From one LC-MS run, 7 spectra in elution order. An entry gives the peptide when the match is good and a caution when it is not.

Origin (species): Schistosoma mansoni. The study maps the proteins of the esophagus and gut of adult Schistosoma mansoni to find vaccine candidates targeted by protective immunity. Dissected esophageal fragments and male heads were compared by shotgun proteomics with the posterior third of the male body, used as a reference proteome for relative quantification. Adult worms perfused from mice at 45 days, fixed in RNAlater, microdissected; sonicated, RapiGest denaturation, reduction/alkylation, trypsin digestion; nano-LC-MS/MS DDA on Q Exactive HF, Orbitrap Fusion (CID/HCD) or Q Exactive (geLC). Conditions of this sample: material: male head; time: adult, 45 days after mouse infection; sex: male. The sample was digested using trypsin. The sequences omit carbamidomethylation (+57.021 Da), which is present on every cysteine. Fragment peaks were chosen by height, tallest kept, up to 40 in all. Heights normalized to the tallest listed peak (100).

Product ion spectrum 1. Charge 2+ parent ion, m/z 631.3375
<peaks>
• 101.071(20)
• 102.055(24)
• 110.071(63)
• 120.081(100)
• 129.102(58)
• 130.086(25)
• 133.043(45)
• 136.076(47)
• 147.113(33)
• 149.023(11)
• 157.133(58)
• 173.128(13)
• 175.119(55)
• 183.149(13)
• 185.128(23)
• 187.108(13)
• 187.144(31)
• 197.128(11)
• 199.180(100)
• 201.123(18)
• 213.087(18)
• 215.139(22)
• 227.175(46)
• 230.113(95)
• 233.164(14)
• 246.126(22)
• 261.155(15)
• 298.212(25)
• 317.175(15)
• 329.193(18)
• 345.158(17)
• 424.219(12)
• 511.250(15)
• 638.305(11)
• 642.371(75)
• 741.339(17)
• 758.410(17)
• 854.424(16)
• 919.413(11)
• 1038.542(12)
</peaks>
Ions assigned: none made
Possible sequences: no reliable match

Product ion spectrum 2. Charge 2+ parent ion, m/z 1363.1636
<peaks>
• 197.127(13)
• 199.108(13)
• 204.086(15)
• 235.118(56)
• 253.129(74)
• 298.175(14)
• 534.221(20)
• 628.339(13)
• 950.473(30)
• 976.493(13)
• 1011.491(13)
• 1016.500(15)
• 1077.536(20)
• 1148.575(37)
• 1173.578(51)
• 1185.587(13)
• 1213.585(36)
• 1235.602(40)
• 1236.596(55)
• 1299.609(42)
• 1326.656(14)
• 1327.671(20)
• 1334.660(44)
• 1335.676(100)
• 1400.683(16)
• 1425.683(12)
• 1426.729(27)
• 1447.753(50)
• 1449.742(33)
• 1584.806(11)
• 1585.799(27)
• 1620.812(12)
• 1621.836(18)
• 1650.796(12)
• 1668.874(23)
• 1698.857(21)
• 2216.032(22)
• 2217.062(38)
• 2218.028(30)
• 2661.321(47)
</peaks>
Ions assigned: none made
Possible sequences: no reliable match

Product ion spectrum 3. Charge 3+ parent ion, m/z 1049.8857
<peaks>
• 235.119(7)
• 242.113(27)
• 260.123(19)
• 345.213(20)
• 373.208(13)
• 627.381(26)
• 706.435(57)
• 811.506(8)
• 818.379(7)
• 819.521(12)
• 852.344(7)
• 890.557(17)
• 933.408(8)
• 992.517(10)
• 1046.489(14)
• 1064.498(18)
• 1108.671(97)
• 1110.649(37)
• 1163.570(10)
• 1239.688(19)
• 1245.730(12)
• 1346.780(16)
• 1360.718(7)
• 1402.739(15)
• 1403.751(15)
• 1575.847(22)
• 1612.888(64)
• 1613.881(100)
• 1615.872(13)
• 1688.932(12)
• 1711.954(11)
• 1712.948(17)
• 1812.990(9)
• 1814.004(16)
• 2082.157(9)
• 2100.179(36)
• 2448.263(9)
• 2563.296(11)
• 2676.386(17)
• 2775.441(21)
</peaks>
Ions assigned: {"int(PH)": 235.119, "b3-H2O": 242.113, "b3": 260.123, "y6-NH3(2+)": 345.213, "b4": 373.208, "y6": 706.435, "y7": 819.521, "y8": 890.557, "y10": 1110.649, "y11": 1239.688, "y12": 1402.739, "y12 iso1": 1403.751, "y14": 1612.888, "y14 iso1": 1613.881, "y15": 1711.954, "y15 iso1": 1712.948, "y16": 1812.990, "y16 iso1": 1814.004, "y23": 2448.263, "y24": 2563.296, "y25": 2676.386, "y26": 2775.441}
Possible sequences:
1) TTGIVLDS(-18.01)GDGVTHTVPIYEGYALPHAILR (confidence 0.25)

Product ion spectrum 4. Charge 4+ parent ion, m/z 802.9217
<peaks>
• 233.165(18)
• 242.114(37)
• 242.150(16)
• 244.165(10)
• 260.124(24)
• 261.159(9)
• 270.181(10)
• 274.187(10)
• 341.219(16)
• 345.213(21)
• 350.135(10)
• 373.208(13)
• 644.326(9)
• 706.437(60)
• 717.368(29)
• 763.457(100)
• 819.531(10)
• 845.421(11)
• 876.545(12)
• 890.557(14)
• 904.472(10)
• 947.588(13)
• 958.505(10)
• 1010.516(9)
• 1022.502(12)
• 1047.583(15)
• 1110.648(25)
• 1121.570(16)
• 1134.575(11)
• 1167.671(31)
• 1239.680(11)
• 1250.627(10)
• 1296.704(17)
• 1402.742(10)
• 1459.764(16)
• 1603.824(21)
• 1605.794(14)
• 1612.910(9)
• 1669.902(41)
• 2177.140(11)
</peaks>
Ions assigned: none made
Possible sequences: no reliable match

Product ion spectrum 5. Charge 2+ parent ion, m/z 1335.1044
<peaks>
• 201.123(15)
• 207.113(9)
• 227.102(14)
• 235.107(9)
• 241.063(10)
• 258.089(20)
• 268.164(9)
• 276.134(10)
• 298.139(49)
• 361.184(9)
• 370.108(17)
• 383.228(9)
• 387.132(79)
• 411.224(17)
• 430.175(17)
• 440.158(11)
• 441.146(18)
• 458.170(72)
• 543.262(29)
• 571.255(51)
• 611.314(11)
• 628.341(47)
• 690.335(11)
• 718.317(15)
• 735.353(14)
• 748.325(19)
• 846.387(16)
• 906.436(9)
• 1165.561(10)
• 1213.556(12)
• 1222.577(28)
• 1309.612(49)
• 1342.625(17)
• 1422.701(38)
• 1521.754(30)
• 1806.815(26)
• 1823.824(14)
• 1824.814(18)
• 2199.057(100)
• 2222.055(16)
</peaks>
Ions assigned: {"b2": 258.089, "int(PEA)": 298.139, "b3": 387.132, "int(PEAL)": 411.224, "a4": 430.175, "b4-H2O": 440.158, "b4": 458.170, "a5": 543.262, "b5": 571.255, "b6": 718.317, "y6": 748.325, "b7": 846.387, "y17-NH3": 1806.815, "y17": 1823.824, "y17 iso1": 1824.814}
Possible sequences:
1) CPEALFQPSFLGMESAGVHETTFN (confidence 0.90)
Theoretical neutral mass: 2668.1938 Da; From protein: Actin-2 (P53471)

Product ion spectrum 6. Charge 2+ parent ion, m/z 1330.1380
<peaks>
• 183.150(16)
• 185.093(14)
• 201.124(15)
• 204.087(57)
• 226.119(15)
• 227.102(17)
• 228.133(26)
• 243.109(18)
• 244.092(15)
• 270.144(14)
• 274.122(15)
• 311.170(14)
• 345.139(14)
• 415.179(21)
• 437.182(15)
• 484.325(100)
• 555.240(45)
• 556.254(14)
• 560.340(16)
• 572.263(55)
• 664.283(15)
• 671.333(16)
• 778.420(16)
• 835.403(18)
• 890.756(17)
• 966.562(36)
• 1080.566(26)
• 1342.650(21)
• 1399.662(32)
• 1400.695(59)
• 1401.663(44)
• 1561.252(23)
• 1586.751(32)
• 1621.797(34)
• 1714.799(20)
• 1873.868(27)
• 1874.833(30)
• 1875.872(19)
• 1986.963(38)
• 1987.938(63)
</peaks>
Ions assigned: {"int(GAN)": 243.109, "b4": 345.139, "b6-NH3": 555.240, "b6": 572.263, "b7": 671.333, "y12": 1400.695, "y13": 1586.751, "y14": 1714.799, "y15": 1874.833, "y16": 1987.938}
Possible sequences:
1) DTGANLVICQWGFDDEAN(+0.98)HLLLR picked at isotope +1 (confidence 0.80)

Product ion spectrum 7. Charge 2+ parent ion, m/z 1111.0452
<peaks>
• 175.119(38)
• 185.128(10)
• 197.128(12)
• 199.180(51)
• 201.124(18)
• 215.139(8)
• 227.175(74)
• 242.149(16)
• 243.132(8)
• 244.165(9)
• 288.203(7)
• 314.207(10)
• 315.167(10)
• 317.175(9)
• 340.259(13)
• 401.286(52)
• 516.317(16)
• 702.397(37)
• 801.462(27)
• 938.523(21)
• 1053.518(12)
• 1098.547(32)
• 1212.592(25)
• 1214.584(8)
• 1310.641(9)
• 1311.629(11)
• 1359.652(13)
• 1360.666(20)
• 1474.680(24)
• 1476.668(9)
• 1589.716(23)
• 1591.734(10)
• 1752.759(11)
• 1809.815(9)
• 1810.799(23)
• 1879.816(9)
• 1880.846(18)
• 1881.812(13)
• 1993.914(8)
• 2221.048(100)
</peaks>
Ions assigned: {"y1": 175.119, "int(LA)": 185.128, "a2": 199.180, "b2": 227.175, "int(LAG)": 242.149, "y2": 288.203, "b3": 340.259, "y3": 401.286, "y4": 516.317, "y5": 702.397, "y6": 801.462, "y7": 938.523, "y8": 1098.547, "y9": 1212.592, "y10": 1359.652, "y10 iso1": 1360.666, "y11": 1474.680, "y12": 1589.716, "y13": 1752.759, "y14": 1809.815, "y15": 1880.846, "y16": 1993.914}
Possible sequences:
1) LLLAGYDDFNCHVWDLLR picked at isotope +1 (confidence 0.99)
Theoretical neutral mass: 2219.0834 Da; From protein: Putative guanine nucleotide-binding protein beta 1, 4 (G protein beta1, 4) (G4VTR5)